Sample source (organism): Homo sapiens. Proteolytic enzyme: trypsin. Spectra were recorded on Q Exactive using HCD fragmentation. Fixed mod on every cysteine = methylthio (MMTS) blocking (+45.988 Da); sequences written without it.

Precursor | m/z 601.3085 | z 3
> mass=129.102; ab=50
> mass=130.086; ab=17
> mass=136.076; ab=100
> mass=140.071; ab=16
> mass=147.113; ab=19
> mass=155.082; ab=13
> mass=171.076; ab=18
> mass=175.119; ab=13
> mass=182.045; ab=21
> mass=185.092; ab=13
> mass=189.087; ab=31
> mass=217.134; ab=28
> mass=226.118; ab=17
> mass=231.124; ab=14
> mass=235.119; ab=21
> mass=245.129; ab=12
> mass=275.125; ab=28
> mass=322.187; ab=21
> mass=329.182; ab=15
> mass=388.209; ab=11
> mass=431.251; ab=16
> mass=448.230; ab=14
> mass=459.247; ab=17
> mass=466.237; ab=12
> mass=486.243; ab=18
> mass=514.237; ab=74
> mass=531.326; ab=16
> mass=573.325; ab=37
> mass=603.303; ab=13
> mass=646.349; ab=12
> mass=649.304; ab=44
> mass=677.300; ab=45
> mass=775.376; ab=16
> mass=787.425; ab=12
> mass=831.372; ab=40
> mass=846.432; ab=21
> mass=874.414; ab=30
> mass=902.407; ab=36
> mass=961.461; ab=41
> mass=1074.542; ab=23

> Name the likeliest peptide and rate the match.
RDQNYPGAIAIHHPNV (high, 99%)

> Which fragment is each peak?
y3 = 329.18; y4 = 466.24; y5 = 603.30; y7 = 787.43; b4 = 514.24; b5 = 677.30; b7 = 831.37; b8 = 902.41; y4-H2O = 448.23; a4 = 486.24; a5 = 649.30; a8 = 874.41; PGA internal = 226.12; AIH internal = 322.19; IHH internal = 388.21; AIHH internal = 459.25; imm. Y = 136.08

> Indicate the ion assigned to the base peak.
The peak at m/z 136.076 is assigned to imm. Y, which represents the immonium ion of tyrosine.

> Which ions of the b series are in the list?
b4, b5, b7 and b8.

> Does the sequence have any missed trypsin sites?
1, located after R1.

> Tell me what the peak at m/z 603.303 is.
That peak, m/z 603.303, is y5: the last 5 residues (HHPNV), charge 1+.